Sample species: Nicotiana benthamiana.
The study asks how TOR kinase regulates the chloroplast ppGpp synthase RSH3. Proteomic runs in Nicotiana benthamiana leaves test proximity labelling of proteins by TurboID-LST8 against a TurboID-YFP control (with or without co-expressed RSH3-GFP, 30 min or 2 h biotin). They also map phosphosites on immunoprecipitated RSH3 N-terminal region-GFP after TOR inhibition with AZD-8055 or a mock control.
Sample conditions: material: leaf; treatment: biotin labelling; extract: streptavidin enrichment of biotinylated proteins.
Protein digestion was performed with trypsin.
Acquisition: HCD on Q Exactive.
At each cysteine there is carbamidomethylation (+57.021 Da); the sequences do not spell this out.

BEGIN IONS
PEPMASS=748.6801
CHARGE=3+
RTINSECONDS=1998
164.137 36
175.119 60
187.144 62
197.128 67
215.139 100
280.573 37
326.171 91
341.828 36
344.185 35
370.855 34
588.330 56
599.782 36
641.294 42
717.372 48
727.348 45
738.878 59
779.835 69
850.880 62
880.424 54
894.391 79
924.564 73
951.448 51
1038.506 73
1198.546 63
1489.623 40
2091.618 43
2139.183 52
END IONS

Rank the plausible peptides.
#1 LTELSAASDSACSAYEHYLR (prob. 99%)

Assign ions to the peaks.
215.14 → b2
326.17 → b3-18
894.39 → y16^2+
1038.51 → y8
779.84 → y13^2+
197.13 → b2-18
1198.55 → y9
850.88 → y15^2+
187.14 → a2
175.12 → y1
588.33 → y4
880.42 → y6
717.37 → y5
599.78 → y9^2+
344.19 → b3

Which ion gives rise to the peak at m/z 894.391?
The peak at m/z 894.391 comes from y16^2+, that is, the last 16 residues (SAASDSACSAYEHYLR), charge 2+.

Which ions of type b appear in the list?
b2 and b3.

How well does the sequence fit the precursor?
Using the theoretical m/z of 748.6794, one obtains an error of +0.9 ppm.

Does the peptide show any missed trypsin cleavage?
There are none.